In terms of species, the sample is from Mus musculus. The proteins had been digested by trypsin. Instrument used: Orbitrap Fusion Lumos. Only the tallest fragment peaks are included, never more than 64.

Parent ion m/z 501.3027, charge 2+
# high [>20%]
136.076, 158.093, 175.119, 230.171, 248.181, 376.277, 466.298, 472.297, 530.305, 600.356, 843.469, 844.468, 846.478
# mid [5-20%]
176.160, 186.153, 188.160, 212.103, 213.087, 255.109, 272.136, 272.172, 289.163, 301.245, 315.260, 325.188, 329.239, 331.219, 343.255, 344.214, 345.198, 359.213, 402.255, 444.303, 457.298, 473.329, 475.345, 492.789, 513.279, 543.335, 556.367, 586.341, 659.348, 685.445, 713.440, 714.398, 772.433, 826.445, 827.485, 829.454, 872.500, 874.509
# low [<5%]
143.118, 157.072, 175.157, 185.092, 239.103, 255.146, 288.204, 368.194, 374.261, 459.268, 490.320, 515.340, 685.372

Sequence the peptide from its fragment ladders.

The neutral mass calculated from the precursor m/z 501.3027 and charge 2+ is 1000.591 Da.

From a start of water plus a proton (19.018), the y ions read from the C-terminal end:
y1 175.119: +156.101 = R
y2 289.163: +114.044 = N
y4 459.268: +170.105 = maybe A + V, or G + L/I; order not shown
y5 530.305: +71.037 = A
y6 659.348: +129.043 = E
Going from the last y ion to the whole peptide (MH+): 342.25 = L/I with the terminal +229.16

b fragments, read from the N-terminus, starting with one proton (1.007):
b1 343.255: +342.248 = L/I with the terminal +229.16
b2 472.297: +129.042 = E
b3 543.335: +71.038 = A
b4 600.356: +57.021 = G
b5 713.440: +113.084 = L/I
b6 827.485: +114.045 = N
From the last b ion to the whole peptide (MH+, less water): 156.10 = R

Assigned peptide (tmt)-LEAGLNR, theoretical mass 1000.587 Da. Telling L from I takes more than these masses.

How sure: almost certain
Peak assignments: 175.119 is y1 +R | 289.163 is y2 +N | 459.268 is y4 +GL | 530.305 is y5 +A | 659.348 is y6 +E | 343.255 is b1 +(tmt)-L | 472.297 is b2 +E | 543.335 is b3 +A | 600.356 is b4 +G | 713.440 is b5 +L | 827.485 is b6 +N | 158.093 is y1-17 | 272.136 is y2-17 | 513.279 is y5-17 | 315.260 is a1 | 444.303 is a2 | 515.340 is a3 | 685.445 is a5 | 492.789 is p-17^2+ | 230.171 is cleaved tag